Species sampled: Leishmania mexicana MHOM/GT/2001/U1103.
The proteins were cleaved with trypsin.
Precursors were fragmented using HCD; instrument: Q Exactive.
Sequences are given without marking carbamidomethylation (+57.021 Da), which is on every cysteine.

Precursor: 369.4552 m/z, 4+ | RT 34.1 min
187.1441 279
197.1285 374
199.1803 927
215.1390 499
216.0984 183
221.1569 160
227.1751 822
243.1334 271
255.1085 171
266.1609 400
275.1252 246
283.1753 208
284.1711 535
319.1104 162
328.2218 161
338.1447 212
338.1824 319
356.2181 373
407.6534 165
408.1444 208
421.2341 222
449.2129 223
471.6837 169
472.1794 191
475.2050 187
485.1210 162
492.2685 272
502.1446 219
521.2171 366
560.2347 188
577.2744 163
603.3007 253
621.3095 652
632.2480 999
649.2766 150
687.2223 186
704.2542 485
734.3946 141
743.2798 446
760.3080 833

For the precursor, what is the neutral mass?
In daltons, 1473.792, from (m/z − 1.00728) × 4.

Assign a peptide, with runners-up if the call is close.
LLEIGGGTIEAHHK
Posterior probability: 0.99

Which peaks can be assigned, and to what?
199.1803 = a2+ | 227.1751 = b2+ | 621.3095 = y5+ | 284.1711 = y2+ | 266.1609 = y2-H2O+ | 356.2181 = b3+ | 492.2685 = y4+ | 603.3007 = y5-H2O+ | 421.2341 = y3+ | 338.1447 = int(EAH) | 475.2050 = int(EAHH) | 216.0984 = int(GGT) | 328.2218 = a3+ | 734.3946 = y6+

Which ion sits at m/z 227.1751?
m/z 227.1751 is labelled b2+, which refers to the first 2 residues (LL), charge 1+.